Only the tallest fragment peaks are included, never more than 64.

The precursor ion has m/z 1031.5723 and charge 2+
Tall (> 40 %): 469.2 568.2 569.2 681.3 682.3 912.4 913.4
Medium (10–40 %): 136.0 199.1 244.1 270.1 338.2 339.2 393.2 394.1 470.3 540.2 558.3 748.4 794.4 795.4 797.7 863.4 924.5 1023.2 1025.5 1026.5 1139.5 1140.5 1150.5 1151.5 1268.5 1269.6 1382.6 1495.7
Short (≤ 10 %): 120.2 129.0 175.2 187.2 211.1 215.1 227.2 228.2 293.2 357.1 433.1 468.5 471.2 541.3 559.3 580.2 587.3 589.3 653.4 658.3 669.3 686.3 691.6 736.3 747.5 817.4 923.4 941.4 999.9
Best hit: [Gln->pyro-Glu]-QLLMVLLENIPEQSARPK [confident, 99%]
Elemental formula: C92H156N24O27S | Precursor error: +0.4 ppm | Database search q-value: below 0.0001 | Observed mass: 2061.130 Da | Stretches of unproven order: Q1-L3, P11-E12, A15-R16, P17-K18
Annotation:
129.0  y1-H2O
227.2  y2-NH3
244.1  y2
338.2  b3
469.2  b4
470.3  b4 M+1
471.2  y4
540.2  a5 or y5-H2O
558.3  y5
568.2  b5
569.2  b5 M+1
653.4  a6
669.3  y6-NH3
681.3  b6
686.3  y6
691.6  y12 2+
748.4  y13 2+
794.4  b7
797.7  y14 2+
912.4  y8
923.4  b8
1025.5  y9
1026.5  y9 M+1
1139.5  y10
1150.5  b10
1268.5  y11

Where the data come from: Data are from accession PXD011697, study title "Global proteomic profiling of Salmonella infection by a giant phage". The sample material stems from Salmonella phage SPN3US. Recorded for this sample: material: cells; medium: M9CA medium with glucose. The sample was digested using trypsin. Acquisition was done on Orbitrap Fusion Lumos. Low-resolution MS/MS; allow 0.5 m/z on fragment masses.